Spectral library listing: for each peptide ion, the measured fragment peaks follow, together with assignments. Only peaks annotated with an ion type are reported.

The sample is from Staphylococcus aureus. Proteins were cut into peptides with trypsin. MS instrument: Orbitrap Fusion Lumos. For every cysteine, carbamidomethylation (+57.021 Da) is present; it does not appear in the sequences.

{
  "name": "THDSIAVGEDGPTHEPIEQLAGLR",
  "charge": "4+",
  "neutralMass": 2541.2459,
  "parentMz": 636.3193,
  "msms": [[110.071, 8, "immonium H"], [175.118, 16, "y1"], [187.071, 13, "int(GE)"], [239.113, 12, "b2"], [345.225, 25, "y3"], [354.139, 13, "b3"], [416.262, 83, "y4"], [423.165, 8, "b4-18"], [441.173, 17, "b4"], [526.263, 12, "a5"], [529.346, 57, "y5"], [536.251, 20, "b5-18"], [554.254, 24, "b5"], [607.281, 12, "b6-18"], [625.295, 100, "b6"], [657.404, 27, "y6"], [724.368, 26, "b7"], [750.399, 13, "y14-18^2"], [781.387, 11, "b8"], [786.449, 47, "y7"], [878.900, 14, "b17^2"], [996.585, 78, "y9"], [1125.630, 23, "y10"], [1546.681, 55, "b15"], [1632.827, 35, "y15"], [1818.881, 93, "y17"]]
}
Confidence: 0.99

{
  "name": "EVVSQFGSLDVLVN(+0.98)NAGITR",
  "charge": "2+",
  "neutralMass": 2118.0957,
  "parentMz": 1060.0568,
  "msms": [[175.118, 10, "y1"], [201.123, 12, "a2"], [216.098, 7, "int(SQ)"], [229.118, 21, "b2"], [259.141, 5, "y2-17"], [276.169, 6, "y2"], [310.175, 9, "b3-18"], [328.185, 7, "b3"], [397.211, 7, "b4-18"], [517.316, 6, "y5"], [525.265, 9, "b5-18"], [631.353, 89, "y6"], [746.379, 84, "y7"], [845.448, 32, "y8"], [958.529, 55, "y9"], [1057.598, 31, "y10"], [1172.623, 52, "y11"], [1285.713, 26, "y12"], [1372.755, 22, "y13"], [1429.764, 100, "y14"], [1576.827, 61, "y15"], [1791.904, 19, "y17"]]
}
Confidence: 0.95